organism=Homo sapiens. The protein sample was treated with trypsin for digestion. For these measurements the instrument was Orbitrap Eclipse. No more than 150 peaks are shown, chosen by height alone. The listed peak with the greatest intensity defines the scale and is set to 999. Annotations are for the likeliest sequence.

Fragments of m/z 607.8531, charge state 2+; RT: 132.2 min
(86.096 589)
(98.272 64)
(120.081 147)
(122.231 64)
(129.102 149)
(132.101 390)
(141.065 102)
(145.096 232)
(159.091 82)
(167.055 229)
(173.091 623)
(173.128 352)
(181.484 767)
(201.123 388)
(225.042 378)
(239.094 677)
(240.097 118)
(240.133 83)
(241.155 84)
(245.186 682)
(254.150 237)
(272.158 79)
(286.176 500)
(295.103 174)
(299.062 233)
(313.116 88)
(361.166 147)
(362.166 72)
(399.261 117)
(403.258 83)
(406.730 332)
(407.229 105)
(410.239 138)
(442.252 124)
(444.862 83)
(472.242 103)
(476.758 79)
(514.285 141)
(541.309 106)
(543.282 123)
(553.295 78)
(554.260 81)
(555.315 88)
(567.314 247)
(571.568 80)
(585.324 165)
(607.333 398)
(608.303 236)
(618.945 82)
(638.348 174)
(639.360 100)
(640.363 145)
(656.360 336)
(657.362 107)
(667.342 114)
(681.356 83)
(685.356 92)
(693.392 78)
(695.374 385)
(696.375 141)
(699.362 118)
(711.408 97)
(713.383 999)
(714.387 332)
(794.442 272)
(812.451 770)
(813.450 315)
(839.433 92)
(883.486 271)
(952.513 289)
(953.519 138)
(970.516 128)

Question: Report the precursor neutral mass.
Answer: (m/z − 1.00728) × 2 = 1213.692 Da.

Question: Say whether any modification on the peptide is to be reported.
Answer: Nope.

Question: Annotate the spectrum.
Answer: 132.101 -> y1, 245.186 -> y2, 403.258 -> y4, 173.091 -> b2, 286.176 -> b3, 399.261 -> b4, 514.285 -> b5, 585.324 -> b6, 656.360 -> b7, 713.383 -> b8, 812.451 -> b9, 883.486 -> b10, 970.516 -> b11, 567.314 -> b6-H2O, 638.348 -> b7-H2O, 695.374 -> b8-H2O, 794.442 -> b9-H2O, 952.513 -> b11-H2O, 145.096 -> a2, 173.128 -> int. SL-CO, 201.123 -> int. SL, 254.150 -> int. ASL-H2O, 272.158 -> int. ASL, 86.096 -> immonium L/I, 657.362 -> b7 isotope, 696.375 -> b8-H2O isotope, 714.387 -> b8 isotope, 813.450 -> b9 isotope, 953.519 -> b11-H2O isotope

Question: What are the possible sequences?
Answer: TALLDAAGVASLL (confidence 99%)

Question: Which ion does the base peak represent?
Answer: The m/z 713.383 peak is b8, meaning the first 8 residues (TALLDAAG), charge 1+.

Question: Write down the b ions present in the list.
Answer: b2, b3, b4, b5, b6, b7, b8, b9, b10 and b11.